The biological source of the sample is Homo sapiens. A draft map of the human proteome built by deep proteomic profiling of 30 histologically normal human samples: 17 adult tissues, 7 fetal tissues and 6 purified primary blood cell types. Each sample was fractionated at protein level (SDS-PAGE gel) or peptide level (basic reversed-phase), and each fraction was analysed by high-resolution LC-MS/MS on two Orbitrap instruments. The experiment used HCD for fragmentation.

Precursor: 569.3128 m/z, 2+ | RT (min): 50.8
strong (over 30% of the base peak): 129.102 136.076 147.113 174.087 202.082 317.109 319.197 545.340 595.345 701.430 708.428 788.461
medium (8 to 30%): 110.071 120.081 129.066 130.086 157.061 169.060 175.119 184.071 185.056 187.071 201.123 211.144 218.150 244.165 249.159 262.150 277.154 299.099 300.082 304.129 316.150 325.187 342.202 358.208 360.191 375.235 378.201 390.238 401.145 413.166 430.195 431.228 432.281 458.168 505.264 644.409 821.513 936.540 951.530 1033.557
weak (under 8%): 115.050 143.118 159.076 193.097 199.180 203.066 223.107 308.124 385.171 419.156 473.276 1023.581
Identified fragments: 136.076 (Y immonium), 595.345 (y5), 319.197 (y3), 202.082 (b2), 708.428 (y6), 317.109 (b3), 129.102 (y1-H2O), 174.087 (a2), 147.113 (y1), 432.281 (y4), 821.513 (y7), 277.154 (internal IY), 936.540 (y8), 342.202 (internal DLI), 218.150 (y2), 300.082 (b3-NH3), 249.159 (internal IY-CO), 378.201 (internal YIT), 185.056 (b2-NH3), 130.086 (y1-NH3), 299.099 (b3-H2O), 505.264 (internal DLIY), 390.238 (internal LIY), 201.123 (y2-NH3), 360.191 (internal YIT-H2O), 413.166 (b4-NH3), 184.071 (b2-H2O), 430.195 (b4), 316.150 (internal SDL), 203.066 (internal SD), 1023.581 (y9)
Proposed sequence: NSDLIYITAK [99%]
Calculated monoisotopic mass: 1136.6077 Da; Intensity explained: 62%